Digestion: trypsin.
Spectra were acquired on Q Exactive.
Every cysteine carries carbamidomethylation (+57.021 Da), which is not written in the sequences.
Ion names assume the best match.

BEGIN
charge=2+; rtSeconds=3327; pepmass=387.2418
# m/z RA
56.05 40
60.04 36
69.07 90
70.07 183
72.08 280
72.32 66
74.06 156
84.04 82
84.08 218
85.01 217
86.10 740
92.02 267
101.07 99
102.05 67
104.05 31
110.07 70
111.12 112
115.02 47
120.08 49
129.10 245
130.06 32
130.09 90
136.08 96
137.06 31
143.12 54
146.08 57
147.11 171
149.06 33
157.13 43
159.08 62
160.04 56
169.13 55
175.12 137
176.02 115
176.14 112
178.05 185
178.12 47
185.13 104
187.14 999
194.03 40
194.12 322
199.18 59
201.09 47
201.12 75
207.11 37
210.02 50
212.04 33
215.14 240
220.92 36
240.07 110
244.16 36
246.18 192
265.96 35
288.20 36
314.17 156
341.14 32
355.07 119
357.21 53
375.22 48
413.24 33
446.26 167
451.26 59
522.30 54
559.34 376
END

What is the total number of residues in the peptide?
A total of 7 residues.

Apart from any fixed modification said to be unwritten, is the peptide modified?
No, nothing to report.

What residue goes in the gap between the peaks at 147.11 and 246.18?
Subtraction gives 99.07, which matches the residue mass of valine (V) (99.07).

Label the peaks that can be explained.
* 147.11 = y(1)+ +K
* 246.18 = y(2)+ +V
* 375.22 = y(3)+ +E
* 446.26 = y(4)+ +A
* 559.34 = y(5)+ +I
* 215.14 = b(2)+ +TL
* 129.10 = y(1)-H2O+
* 130.09 = y(1)-NH3+
* 357.21 = y(3)-H2O+
* 74.06 = a(1)+
* 187.14 = a(2)+
* 157.13 = internal IA-CO
* 185.13 = internal IA
* 201.09 = internal AE
* 314.17 = internal IAE
* 413.24 = internal IAEV
* 72.08 = imm(V)
* 84.04 = imm(E-H2O)
* 84.08 = imm(K-NH3)
* 86.10 = imm(L/I)
* 102.05 = imm(E)

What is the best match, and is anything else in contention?
TLIAEVK
How sure: 0.99

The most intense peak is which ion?
m/z 187.14: a(2)+, the first 2 residues (TL), charge 1+, minus CO.

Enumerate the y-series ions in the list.
y1, y2, y3, y4 and y5.

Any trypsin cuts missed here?
Count: 0.